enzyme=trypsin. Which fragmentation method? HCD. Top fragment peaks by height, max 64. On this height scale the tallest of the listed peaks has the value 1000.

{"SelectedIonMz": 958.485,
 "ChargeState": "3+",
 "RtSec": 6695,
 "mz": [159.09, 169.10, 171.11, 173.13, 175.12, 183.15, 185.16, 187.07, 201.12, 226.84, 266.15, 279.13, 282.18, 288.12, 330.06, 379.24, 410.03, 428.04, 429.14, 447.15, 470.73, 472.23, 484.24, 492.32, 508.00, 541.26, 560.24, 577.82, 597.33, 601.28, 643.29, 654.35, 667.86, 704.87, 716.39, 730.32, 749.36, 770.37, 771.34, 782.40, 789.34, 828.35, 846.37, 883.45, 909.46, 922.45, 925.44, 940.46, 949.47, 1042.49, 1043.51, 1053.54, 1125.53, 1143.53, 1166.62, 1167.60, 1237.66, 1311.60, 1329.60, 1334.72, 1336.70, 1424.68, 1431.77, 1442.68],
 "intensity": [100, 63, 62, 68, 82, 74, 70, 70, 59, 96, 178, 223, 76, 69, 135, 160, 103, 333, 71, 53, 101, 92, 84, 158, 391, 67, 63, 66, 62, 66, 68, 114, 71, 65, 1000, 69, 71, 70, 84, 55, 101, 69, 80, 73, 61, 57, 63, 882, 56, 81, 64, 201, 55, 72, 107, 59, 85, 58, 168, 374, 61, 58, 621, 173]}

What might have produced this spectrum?
EGMELTQGPVTGELPPALLPIEEHGMK (prob. 99%)

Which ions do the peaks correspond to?
ion	m/z
y4	472.23
y5	601.28
y6	730.32
y8	940.46
y8++	470.73
y9	1053.54
y10	1166.62
y11	1237.66
y12	1334.72
y12++	667.86
y13	1431.77
y13++	716.39
b2	187.07
b4	447.15
b5	560.24
b7	789.34
b8	846.37
b10	1042.49
b11	1143.53
b13	1329.60
b14	1442.68
y8-H2O	922.45
b4-H2O	429.14
b7-H2O	771.34
b8-H2O	828.35
b11-H2O	1125.53
b13-H2O	1311.60
b14-H2O	1424.68
internal PA	169.10
internal VT-CO	173.13
internal VT	201.12
internal PPA	266.15
internal PAL	282.18
internal TGE	288.12
internal LPPA	379.24
internal PVTGE	484.24
internal PPALL	492.32
internal PVTGEL	597.33

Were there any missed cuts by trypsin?
None were missed.

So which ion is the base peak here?
The ion y13++ gives the peak at m/z 716.39; it corresponds to the last 13 residues (PPALLPIEEHGMK), charge 2+.

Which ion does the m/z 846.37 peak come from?
The signal at m/z 846.37 corresponds to b8, namely the first 8 residues (EGMELTQG), charge 1+.